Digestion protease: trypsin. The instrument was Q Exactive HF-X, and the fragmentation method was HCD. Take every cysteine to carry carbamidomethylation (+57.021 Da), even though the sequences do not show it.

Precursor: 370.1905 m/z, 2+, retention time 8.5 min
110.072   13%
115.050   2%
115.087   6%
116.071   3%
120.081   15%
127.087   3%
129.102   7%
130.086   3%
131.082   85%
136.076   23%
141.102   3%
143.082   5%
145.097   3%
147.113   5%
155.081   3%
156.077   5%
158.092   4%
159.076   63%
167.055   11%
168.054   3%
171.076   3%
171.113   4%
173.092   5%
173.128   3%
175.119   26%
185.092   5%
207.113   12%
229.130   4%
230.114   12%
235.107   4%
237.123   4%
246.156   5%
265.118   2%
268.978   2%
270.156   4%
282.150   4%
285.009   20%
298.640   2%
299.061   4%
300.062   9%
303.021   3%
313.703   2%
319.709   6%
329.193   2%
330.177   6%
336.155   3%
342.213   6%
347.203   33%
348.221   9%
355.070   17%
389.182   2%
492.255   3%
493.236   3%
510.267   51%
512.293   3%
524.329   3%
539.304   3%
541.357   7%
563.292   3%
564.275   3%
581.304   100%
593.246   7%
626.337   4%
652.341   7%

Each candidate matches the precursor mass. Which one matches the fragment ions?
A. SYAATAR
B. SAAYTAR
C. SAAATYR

The answer is B.

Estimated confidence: 99%
Ions assigned:
115.087 → internal AA-CO
131.082 → a2
136.076 → imm. Y
143.082 → internal AA
145.097 → internal TA-CO
155.081 → internal TA-H2O
158.092 → y1-NH3
159.076 → b2
173.092 → internal TA
175.119 → y1
207.113 → internal AY-CO
229.130 → y2-NH3
230.114 → b3
235.107 → internal AY
237.123 → internal YT-CO
246.156 → y2
265.118 → internal YT
282.150 → y5-H2O²⁺
329.193 → y3-H2O
330.177 → y3-NH3
336.155 → internal AYT
347.203 → y3
492.255 → y4-H2O
493.236 → y4-NH3
510.267 → y4
563.292 → y5-H2O
564.275 → y5-NH3
581.304 → y5
652.341 → y6